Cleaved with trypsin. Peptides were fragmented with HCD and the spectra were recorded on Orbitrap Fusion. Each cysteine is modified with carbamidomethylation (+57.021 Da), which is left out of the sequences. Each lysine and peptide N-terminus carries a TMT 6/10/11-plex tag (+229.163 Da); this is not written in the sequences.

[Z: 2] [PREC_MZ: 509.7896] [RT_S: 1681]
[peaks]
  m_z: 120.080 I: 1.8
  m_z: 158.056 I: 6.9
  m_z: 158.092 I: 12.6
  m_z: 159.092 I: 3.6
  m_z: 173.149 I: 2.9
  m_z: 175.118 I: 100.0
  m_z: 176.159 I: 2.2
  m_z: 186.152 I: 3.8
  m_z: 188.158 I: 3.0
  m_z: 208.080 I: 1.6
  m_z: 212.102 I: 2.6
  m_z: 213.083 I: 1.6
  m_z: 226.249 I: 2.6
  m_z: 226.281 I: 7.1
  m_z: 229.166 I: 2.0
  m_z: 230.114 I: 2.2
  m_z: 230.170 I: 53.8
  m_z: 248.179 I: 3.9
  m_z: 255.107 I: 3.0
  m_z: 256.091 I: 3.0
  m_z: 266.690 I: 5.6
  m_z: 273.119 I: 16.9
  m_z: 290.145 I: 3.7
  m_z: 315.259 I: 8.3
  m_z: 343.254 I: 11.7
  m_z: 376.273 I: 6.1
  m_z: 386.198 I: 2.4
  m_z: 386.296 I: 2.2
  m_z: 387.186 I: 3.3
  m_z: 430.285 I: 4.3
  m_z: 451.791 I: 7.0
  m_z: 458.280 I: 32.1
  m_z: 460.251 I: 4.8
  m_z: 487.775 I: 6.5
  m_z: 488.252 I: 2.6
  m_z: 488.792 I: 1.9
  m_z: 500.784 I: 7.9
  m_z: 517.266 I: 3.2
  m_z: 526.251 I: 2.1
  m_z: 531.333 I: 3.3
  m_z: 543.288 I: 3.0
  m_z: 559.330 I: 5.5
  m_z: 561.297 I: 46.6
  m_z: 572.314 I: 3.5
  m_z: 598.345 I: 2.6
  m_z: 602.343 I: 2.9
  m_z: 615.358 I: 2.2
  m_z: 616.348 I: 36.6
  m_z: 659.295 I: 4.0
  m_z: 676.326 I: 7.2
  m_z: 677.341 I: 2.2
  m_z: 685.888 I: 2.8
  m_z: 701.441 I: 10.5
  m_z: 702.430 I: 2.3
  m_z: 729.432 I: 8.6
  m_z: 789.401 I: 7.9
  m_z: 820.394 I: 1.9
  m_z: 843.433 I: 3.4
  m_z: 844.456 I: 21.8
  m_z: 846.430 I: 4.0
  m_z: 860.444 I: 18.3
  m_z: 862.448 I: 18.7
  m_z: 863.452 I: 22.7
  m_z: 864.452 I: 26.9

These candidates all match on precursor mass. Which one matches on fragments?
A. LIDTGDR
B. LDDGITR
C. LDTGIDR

LDTGIDR, candidate C. b and y ions matched to peaks: 6 for A, 6 for B and 11 for C.

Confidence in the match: 0.99
Peak assignments: 158.092 -> y1-NH3; 175.118 -> y1; 230.170 -> cleaved tag; 273.119 -> y2-NH3; 290.145 -> y2; 315.259 -> a1; 343.254 -> b1; 387.186 -> internal-DTGI; 430.285 -> a2; 458.280 -> b2; 460.251 -> y4; 500.784 -> p-H2O++; 531.333 -> a3; 543.288 -> y5-H2O; 559.330 -> b3; 561.297 -> y5; 616.348 -> b4; 659.295 -> y6-NH3; 676.326 -> y6; 701.441 -> a5; 729.432 -> b5; 844.456 -> b6